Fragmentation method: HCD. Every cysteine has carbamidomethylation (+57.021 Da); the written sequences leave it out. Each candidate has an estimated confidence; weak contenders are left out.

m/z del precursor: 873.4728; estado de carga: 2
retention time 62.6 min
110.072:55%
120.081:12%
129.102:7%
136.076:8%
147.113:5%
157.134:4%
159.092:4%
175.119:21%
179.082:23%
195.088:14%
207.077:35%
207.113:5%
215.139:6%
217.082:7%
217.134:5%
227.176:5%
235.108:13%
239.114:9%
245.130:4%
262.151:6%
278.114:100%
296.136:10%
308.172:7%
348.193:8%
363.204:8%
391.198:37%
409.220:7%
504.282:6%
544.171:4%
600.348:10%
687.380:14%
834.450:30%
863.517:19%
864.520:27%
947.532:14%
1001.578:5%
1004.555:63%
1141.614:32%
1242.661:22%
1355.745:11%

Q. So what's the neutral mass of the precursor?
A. Multiplying (m/z − 1.00728) by 2 gives a neutral mass of 1744.931 Da.

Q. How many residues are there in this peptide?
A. Residues: 16.

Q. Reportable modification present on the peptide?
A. Yes, the peptide bears carbamylation on the N-terminus.

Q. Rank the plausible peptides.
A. [Carbamyl]-YAILTHGIFSGPAISR (near certain)

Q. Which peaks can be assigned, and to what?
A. 110.072 is immonium H; 120.081 is immonium F; 136.076 is immonium Y; 175.119 is y1; 179.082 is a1; 195.088 is internal HG; 207.077 is b1; 207.113 is internal FS-CO; 215.139 is internal LT; 227.176 is internal IL; 235.108 is internal FS; 239.114 is internal TH; 262.151 is y2; 278.114 is b2; 296.136 is internal THG; 308.172 is internal HGI; 348.193 is internal IFS; 363.204 is a3; 391.198 is b3; 409.220 is internal LTHG; 504.282 is b4; 600.348 is y6; 687.380 is y7; 834.450 is y8; 947.532 is y9; 1004.555 is y10; 1141.614 is y11; 1242.661 is y12; 1355.745 is y13